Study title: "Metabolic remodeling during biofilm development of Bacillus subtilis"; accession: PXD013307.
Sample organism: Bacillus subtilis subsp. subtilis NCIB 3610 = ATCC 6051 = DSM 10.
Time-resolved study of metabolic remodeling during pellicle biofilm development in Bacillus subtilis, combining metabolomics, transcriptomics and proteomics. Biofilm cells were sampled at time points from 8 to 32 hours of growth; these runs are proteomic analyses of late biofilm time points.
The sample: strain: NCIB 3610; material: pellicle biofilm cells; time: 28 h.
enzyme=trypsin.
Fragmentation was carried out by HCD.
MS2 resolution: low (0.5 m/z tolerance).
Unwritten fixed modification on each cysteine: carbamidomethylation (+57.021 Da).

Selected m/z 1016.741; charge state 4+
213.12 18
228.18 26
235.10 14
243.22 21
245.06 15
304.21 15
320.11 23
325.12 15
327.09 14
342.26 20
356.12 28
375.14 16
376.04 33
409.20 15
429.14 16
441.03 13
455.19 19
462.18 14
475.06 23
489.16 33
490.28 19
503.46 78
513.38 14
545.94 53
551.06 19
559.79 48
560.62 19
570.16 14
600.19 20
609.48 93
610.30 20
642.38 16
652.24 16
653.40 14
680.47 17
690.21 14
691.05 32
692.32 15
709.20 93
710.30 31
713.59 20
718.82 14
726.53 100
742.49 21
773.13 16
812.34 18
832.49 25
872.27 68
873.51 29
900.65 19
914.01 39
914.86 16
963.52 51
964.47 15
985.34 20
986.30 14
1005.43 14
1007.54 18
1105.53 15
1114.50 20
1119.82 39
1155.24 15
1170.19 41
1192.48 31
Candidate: HGDQIHEMGIVYAPDYVINAGGVINVADELYGYNAER at M+1
Estimated probability: 0.90
Other contenders: none in contention
Modified residues: none
Theoretical neutral mass: 4061.9218 Da
Intensity explained: 53%
Neutral mass: 4062.935 Da (M+1 peak)
Identified fragments: {"y(4)(2+)": 245.06, "y(2)": 304.21, "y(3)": 375.14, "b(7)(2+)": 409.20, "y(4)": 489.16, "b(9)(2+)": 503.46, "b(5)": 551.06, "b(10)(2+)": 559.79, "b(11)(2+)": 609.48, "y(5)": 652.24, "b(18)(3+)": 680.47, "b(12)(2+)": 691.05, "y(6)": 709.20, "y(6)+i": 710.30, "b(13)(2+)": 726.53, "b(15)(2+)": 832.49, "y(7)": 872.27, "b(16)(2+)": 914.01, "b(17)(2+)": 963.52, "y(8)": 985.34, "y(8)+i": 986.30, "b(9)": 1005.43, "y(9)": 1114.50, "b(33)(3+)": 1192.48}